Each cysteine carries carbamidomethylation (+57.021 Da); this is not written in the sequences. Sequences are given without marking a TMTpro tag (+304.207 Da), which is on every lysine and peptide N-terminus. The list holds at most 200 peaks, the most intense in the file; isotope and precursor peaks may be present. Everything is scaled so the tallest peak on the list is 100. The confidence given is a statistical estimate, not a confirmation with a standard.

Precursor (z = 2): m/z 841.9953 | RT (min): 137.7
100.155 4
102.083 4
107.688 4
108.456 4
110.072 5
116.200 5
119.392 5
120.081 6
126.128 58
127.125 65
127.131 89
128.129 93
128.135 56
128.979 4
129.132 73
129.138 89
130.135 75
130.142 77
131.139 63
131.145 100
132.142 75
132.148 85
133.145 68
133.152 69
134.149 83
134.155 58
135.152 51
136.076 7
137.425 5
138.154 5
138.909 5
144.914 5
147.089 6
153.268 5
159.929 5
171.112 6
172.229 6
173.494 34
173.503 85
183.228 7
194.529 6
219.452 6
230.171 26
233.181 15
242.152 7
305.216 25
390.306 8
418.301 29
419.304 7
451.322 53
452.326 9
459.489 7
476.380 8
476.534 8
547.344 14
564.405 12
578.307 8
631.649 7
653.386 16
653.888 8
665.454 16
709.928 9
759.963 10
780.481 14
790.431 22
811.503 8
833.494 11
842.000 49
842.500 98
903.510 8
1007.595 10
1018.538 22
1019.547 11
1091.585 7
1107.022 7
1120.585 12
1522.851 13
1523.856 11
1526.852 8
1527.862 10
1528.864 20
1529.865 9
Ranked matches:
1. LEENIDTIK	0.99
Mods: only the fixed ones
Chemical formula: C62[13C]14H129N13[15N]4O24
Monoisotopic mass: 1681.9747 Da
Share of listed intensity explained: 79%
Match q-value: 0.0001
Species: Mus musculus
Observed mass: 1681.976 Da
Stretches of unproven order: none
Matched peaks:
ion	m/z
tag reporter	126.128
tag reporter	127.125
tag reporter	127.131
tag reporter	128.129
tag reporter	128.135
tag reporter	129.132
tag reporter	129.138
tag reporter	130.135
tag reporter	130.142
tag reporter	131.139
tag reporter	131.145
tag reporter	132.142
tag reporter	132.148
tag reporter	133.145
tag reporter	133.152
tag reporter	134.149
tag reporter	134.155
tag reporter	135.152
whole tag	305.216
a_1	390.306
b_1	418.301
b_1 isotope	419.304
y_1	451.322
y_1 isotope	452.326
b_2	547.344
y_2	564.405
y_3	665.454
y_4	780.481
b_4	790.431
precursor-NH3 2+	833.494
precursor 2+	842.000
precursor 2+ isotope	842.500
b_5	903.510
y_6	1007.595
b_6	1018.538
b_6 isotope	1019.547

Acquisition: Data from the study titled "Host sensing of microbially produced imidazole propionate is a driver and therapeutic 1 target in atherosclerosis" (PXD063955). Source species: Mus musculus. The sample was digested using trypsin. Instrument: Orbitrap Fusion (fragmentation by HCD).